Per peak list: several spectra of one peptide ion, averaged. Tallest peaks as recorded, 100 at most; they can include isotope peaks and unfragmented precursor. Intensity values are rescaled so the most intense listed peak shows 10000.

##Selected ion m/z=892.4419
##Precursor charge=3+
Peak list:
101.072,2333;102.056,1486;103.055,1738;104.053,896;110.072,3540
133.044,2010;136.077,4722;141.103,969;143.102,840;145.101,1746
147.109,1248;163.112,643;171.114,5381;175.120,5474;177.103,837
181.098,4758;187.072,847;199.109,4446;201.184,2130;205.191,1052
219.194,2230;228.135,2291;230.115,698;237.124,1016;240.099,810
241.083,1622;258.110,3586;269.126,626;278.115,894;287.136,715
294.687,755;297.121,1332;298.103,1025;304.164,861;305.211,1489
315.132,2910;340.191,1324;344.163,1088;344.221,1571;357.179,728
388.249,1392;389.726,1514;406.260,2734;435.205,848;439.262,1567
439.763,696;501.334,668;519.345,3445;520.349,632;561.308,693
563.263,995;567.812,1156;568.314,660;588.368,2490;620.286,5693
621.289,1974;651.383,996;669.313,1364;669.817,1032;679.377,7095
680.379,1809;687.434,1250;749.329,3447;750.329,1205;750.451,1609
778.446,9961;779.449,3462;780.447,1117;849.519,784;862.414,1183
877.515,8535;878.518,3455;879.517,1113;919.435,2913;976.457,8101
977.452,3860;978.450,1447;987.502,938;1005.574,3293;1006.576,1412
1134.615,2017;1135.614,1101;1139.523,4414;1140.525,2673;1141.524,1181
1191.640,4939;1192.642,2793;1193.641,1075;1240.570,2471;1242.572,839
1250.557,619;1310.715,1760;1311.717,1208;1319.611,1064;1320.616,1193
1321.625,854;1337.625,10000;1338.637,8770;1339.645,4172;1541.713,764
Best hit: (itraq8)-TLC(cam)VVQEGFPTYGGLEGGAMER
ID confidence: 99%
Modifications: an iTRAQ 8-plex tag on the N-terminus and carbamidomethylation on C3
Monoisotopic mass: 2674.3038 Da
Matched intensity: 81%
Backbone bonds with an ion: 20 of 21
Order not shown by the fragments: G18-A19
Assignments:
175.120	y1 +R
304.164	y2 +E
435.205	y3 +M
563.263	y5 +GA
620.286	y6 +G
749.329	y7 +E
862.414	y8 +L
919.435	y9 +G
976.457	y10 +G
1139.523	y11 +Y
1240.570	y12 +T
1337.625	y13 +P
669.313	y13^2+
1541.713	y15 +GF
406.260	b1 +(itraq8)-T
519.345	b2 +L
679.377	b3 +C(cam)
778.446	b4 +V
877.515	b5 +V
1005.574	b6 +Q
1134.615	b7 +E
1191.640	b8 +G
287.136	y2-17
1319.611	y13-18
501.334	b2-18
651.383	a3
750.451	a4
849.519	a5
171.114	GL internal
181.098	PT-18 internal
187.072	EG internal
199.109	PT internal
228.135	VQ internal
230.115	QE-28 internal
240.099	QE-18 internal
258.110	QE internal
278.115	YGG internal
297.121	QEG-18 internal
315.132	QEG internal
357.179	VQE internal
101.072	immonium Q
102.056	immonium E
104.053	immonium M
133.044	immonium C(cam)
136.077	immonium Y
305.211	cleaved tag
520.349	b2 iso1
621.289	y6 iso1
669.817	y13^2+ iso1
680.379	b3 iso1
750.329	y7 iso1
779.449	b4 iso1
780.447	b4 iso2
878.518	b5 iso1
879.517	b5 iso2
977.452	y10 iso1
978.450	y10 iso2
1006.576	b6 iso1
1135.614	b7 iso1
1140.525	y11 iso1
1141.524	y11 iso2
1192.642	b8 iso1
1193.641	b8 iso2
1320.616	y13-18 iso1
1321.625	y13-18 iso2
1338.637	y13 iso1
1339.645	y13 iso2

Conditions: The biological material was derived from Escherichia coli. For these spectra the fragmentation method was HCD.